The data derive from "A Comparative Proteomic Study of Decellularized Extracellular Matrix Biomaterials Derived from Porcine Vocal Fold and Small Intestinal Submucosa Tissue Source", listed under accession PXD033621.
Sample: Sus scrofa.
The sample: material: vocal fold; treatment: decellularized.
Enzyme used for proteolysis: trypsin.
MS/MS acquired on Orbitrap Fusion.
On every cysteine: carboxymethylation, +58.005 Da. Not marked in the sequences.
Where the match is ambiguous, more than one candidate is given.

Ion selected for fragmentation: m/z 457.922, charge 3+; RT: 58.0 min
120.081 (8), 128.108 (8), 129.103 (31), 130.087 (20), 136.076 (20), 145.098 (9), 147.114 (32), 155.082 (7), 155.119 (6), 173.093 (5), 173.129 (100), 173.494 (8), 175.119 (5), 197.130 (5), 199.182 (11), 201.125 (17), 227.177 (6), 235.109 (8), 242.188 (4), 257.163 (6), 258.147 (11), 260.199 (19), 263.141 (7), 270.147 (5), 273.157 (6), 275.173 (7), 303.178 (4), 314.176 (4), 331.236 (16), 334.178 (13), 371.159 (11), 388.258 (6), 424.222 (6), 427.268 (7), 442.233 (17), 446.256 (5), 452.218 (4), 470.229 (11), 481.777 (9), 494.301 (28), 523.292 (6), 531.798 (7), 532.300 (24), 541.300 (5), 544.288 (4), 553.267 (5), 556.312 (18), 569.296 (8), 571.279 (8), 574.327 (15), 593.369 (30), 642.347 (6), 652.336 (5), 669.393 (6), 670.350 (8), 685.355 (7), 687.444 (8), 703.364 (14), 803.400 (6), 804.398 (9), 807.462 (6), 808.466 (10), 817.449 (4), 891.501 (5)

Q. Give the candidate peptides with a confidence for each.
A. NKLAELEDALQK
Match probability: 99%
Other contenders: n/a

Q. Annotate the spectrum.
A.
129.103: y1-H2O+
130.087: y1-NH3+
147.114: y1+
257.163: y2-H2O+
258.147: y2-NH3+
270.147: b5-NH3++
275.173: y2+
388.258: y3+
427.268: b4+
556.312: b5+
574.327: y5+
669.393: b6+
685.355: y6-H2O+
703.364: y6+

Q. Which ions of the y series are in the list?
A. y1, y2, y3, y5 and y6.